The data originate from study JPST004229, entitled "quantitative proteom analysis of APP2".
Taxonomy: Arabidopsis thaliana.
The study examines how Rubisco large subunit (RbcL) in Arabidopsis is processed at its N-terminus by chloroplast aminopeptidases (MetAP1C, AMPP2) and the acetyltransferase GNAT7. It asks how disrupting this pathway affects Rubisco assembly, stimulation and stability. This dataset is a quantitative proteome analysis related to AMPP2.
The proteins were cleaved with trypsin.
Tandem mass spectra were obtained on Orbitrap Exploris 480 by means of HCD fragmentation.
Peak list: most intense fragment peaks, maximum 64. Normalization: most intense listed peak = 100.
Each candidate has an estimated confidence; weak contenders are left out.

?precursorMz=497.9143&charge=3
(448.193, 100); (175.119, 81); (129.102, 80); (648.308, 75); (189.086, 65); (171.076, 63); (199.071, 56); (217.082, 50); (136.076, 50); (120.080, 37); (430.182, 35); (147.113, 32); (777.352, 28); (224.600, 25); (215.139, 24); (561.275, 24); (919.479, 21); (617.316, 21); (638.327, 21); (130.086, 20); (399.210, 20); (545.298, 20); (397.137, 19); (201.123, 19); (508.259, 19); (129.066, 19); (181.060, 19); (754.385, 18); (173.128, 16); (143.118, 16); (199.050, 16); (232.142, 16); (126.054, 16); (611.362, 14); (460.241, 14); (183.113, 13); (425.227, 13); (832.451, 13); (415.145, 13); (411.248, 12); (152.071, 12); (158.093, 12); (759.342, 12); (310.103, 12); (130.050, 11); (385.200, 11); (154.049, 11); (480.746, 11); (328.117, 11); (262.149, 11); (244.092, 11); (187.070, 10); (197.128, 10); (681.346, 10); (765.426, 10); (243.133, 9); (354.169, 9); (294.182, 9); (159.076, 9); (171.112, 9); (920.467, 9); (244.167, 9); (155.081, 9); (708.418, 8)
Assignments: 158.093 (y1-17), 175.119 (y1), 189.086 (a2), 199.071 (b2-18), 217.082 (b2), 244.092 (int GEG), 460.241 (y8(2+)), 545.298 (y10(2+)), 617.316 (y5), 638.327 (y12(2+)), 832.451 (y7), 919.479 (y8)
Proposed peptide: TDGEGLSSKEEIAR - 0.90
Modified residues: none | Mass error: -0.1 ppm | Explained intensity: 26% | Cleavages seen: 6 of 13 | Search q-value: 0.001 | Neutral mass: 1490.721 Da